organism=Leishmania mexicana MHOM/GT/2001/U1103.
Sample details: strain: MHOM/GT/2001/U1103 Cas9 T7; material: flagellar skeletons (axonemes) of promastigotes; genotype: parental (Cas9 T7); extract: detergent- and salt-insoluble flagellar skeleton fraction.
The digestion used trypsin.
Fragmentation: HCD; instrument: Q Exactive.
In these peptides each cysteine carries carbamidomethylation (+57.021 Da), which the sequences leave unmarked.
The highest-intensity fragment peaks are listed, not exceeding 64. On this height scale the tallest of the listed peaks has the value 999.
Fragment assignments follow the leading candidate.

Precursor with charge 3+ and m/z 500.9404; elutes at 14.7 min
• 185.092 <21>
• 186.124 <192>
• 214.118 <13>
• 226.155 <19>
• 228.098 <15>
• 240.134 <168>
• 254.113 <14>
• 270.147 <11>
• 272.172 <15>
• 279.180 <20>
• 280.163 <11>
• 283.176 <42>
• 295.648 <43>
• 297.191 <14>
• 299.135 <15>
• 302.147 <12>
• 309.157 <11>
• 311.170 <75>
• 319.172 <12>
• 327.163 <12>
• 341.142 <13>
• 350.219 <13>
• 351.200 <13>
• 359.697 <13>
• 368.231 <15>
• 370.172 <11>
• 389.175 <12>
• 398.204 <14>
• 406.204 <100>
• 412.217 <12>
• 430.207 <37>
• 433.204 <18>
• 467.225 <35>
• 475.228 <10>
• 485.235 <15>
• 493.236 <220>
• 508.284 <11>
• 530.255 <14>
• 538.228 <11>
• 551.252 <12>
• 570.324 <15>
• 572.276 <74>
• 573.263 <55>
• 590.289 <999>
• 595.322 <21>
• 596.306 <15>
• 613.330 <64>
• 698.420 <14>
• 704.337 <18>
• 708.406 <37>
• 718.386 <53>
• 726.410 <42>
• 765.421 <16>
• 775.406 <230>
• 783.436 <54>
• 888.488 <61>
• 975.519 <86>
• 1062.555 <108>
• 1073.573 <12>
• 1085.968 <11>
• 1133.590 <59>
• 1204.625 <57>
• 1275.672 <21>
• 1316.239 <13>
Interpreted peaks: [(319.17, "y3 +SGR"), (406.20, "y4 +S"), (493.24, "y5 +S"), (590.29, "y6 +P"), (295.65, "y6++"), (718.39, "y7 +K"), (359.70, "y7++"), (775.41, "y8 +G"), (888.49, "y9 +L"), (975.52, "y10 +S"), (1062.56, "y11 +S"), (1133.59, "y12 +A"), (1204.63, "y13 +A"), (1275.67, "y14 +A"), (226.16, "b2 +KP"), (297.19, "b3 +A"), (368.23, "b4 +A"), (613.33, "b7 +ASS"), (726.41, "b8 +L"), (783.44, "b9 +G"), (302.15, "y3-NH3"), (389.18, "y4-NH3"), (475.23, "y5-H2O"), (572.28, "y6-H2O"), (573.26, "y6-NH3"), (279.18, "b3-H2O"), (280.16, "b3-NH3"), (350.22, "b4-H2O"), (351.20, "b4-NH3"), (508.28, "b6-H2O"), (595.32, "b7-H2O"), (596.31, "b7-NH3"), (708.41, "b8-H2O"), (765.42, "b9-H2O"), (698.42, "a8"), (185.09, "int(PS)"), (186.12, "int(GK)"), (214.12, "int(AAA)"), (240.13, "int(PAA)"), (283.18, "int(GKP)"), (311.17, "int(PAAA)"), (398.20, "int(PAAAS)"), (485.24, "int(PAAASS)")]
Proposed peptide: KPAAASSLGKPSSSGR
Certainty: 0.99
PTMs: none
Molecular formula: C62H109N21O22
Monoisotopic mass: 1499.8056 Da
Error: -4.1 ppm
Intensity explained: 91%
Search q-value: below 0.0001
Protein's organism: Leishmania mexicana
Neutral mass: 1499.799 Da
Order not fixed by the main ion series: K1-P2, S14-R16